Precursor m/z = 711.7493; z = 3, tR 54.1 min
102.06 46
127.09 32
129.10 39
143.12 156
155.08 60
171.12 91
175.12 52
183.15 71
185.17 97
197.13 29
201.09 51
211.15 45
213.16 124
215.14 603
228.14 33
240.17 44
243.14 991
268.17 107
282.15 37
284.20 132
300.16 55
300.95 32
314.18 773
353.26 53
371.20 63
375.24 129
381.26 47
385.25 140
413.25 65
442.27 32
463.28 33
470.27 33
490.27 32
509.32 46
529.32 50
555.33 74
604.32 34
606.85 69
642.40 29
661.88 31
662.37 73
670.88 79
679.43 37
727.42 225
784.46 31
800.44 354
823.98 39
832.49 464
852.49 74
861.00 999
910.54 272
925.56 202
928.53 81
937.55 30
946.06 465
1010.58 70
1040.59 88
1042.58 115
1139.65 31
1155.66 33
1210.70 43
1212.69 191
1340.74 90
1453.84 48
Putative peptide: LEAVGPILQGLNKPVNDLSR
Conf.: almost certain, 99%
Next best: nothing close
Formula: C94H161N27O29; Calculated mass: 2132.1954 Da; Share of listed intensity explained: 86%; Backbone bonds with an ion: 16 of 19
Fragment matches: [(102.06, "immonium E"), (127.09, "internal-GP-CO"), (143.12, "internal-AV-CO"), (155.08, "internal-GP"), (171.12, "internal-AV"), (175.12, "y1"), (183.15, "internal-PI-CO"), (197.13, "internal-PV"), (201.09, "internal-EA"), (211.15, "internal-PI"), (215.14, "a2"), (228.14, "internal-LN"), (243.14, "b2"), (268.17, "internal-GPI"), (282.15, "internal-EAV-H2O"), (300.16, "internal-EAV"), (314.18, "b3"), (375.24, "y3"), (381.26, "internal-GPIL"), (385.25, "a4"), (413.25, "b4"), (442.27, "a5"), (470.27, "b5"), (490.27, "y4"), (509.32, "internal-PILQG"), (604.32, "y5"), (606.85, "y11++"), (661.88, "y12-H2O++"), (662.37, "y12-NH3++"), (670.88, "y12++"), (727.42, "y13++"), (800.44, "y7"), (823.98, "y15-NH3++"), (832.49, "y15++"), (852.49, "y16-NH3++"), (861.00, "y16++"), (910.54, "y17++"), (928.53, "y8"), (937.55, "y18-NH3++"), (946.06, "y18++"), (1010.58, "y19++"), (1042.58, "y9"), (1155.66, "y10"), (1212.69, "y11"), (1340.74, "y12"), (1453.84, "y13")]

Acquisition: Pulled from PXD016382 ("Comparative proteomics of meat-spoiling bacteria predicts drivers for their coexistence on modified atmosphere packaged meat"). The sample: material: bacterial cells; medium: meat simulation medium; time: exponential growth phase. Protease for the digest: trypsin. Instrument: Q Exactive HF-X, HCD.